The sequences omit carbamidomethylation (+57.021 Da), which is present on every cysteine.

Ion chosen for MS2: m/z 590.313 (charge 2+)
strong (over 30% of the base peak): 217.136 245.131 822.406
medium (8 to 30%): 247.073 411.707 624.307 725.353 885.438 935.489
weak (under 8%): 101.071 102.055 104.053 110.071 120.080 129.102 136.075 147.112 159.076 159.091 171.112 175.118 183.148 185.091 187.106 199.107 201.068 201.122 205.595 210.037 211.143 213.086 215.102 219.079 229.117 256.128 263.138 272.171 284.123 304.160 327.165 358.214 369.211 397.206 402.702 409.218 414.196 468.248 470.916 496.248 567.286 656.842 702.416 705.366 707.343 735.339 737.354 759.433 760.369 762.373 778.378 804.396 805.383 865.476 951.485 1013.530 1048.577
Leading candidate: MLLPTGASSFR - very strong, 99%
Modifications: none; Monoisotopic mass: 1178.6118 Da; Intensity explained: 78%; Bonds covered: 9 of 10; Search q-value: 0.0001; Protein match: Enolase (LOC116297526, A0A6P8I1G4); Precursor neutral mass: 1178.611 Da; Termini: one end was not made by the enzyme
Peak identities:
175.118  y1
409.218  y3
496.248  y4
567.286  y5
624.307  y6
725.353  y7
822.406  y8
411.707  y8++
935.489  y9
468.248  y9++
1048.577  y10
245.131  b2
358.214  b3
707.343  y7-H2O
804.396  y8-H2O
805.383  y8-NH3
402.702  y8-H2O++
217.136  a2
159.076  int. TG
171.112  int. PT-CO
183.148  int. LP-CO
199.107  int. PT
211.143  int. LP
256.128  int. PTG
327.165  int. PTGA
369.211  int. LPTG
414.196  int. PTGAS
104.053  M immonium
120.080  F immonium

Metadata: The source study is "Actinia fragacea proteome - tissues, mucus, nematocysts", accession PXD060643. The sample under study is from Actinia fragacea. Sample details: extract: SDT buffer protein extract, trypsin digest. The digestion used trypsin. Note that the data were acquired on Q Exactive HF with HCD fragmentation.